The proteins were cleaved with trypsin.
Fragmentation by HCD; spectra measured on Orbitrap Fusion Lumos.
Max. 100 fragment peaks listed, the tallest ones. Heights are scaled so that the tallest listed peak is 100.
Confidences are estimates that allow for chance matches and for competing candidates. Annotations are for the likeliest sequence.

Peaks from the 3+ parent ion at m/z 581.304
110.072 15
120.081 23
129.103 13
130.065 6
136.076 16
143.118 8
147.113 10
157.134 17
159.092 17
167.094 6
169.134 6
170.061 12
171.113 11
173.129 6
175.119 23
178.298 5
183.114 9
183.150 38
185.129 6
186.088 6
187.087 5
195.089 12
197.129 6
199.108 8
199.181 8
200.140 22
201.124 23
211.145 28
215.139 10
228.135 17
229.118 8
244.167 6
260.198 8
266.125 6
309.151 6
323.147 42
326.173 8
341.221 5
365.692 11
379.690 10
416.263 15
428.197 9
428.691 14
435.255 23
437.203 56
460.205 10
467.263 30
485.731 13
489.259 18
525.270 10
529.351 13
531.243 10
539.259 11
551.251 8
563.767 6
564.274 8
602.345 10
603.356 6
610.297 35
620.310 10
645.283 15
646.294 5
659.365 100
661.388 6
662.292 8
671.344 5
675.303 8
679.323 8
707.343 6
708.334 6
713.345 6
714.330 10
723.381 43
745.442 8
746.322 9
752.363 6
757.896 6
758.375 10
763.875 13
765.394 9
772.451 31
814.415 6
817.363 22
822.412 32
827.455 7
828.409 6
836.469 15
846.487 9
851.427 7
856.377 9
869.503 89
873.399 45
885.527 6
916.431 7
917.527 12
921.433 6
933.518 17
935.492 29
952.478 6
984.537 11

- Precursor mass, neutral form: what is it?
  1740.890 Da, calculated as (m/z − 1.00728) × 3.

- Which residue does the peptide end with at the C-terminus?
  Arginine, R.

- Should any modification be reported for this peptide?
  No, nothing to report.

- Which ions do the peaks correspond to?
  m/z 659.365: y5
m/z 869.503: y7
m/z 437.203: b8++
m/z 873.399: b8
m/z 323.147: b3
m/z 183.150: int PL-CO
m/z 772.451: y6
m/z 211.145: int PL
m/z 201.124: int LD-CO
m/z 435.255: y7++
m/z 175.119: y1
m/z 200.140: int NL-CO
m/z 489.259: y3
m/z 159.092: imm. W
m/z 228.135: int NL
m/z 110.072: imm. H
m/z 645.283: b6
m/z 428.691: b8-NH3++
m/z 485.731: b9++
m/z 195.089: b2
m/z 984.537: y8
m/z 171.113: int LG
m/z 602.345: y4
m/z 460.205: b4
m/z 758.375: b7
m/z 379.690: b7++
m/z 531.243: b5
m/z 856.377: b8-NH3
m/z 428.197: b8-H2O++
m/z 229.118: int LD
m/z 143.118: int LG-CO
m/z 326.173: int LDP
m/z 266.125: b5++
m/z 186.088: int AN
m/z 167.094: a2

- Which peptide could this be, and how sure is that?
  GHQHANLDPLGLWQR
Confidence in the match: 99%

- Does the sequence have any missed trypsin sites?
  Zero.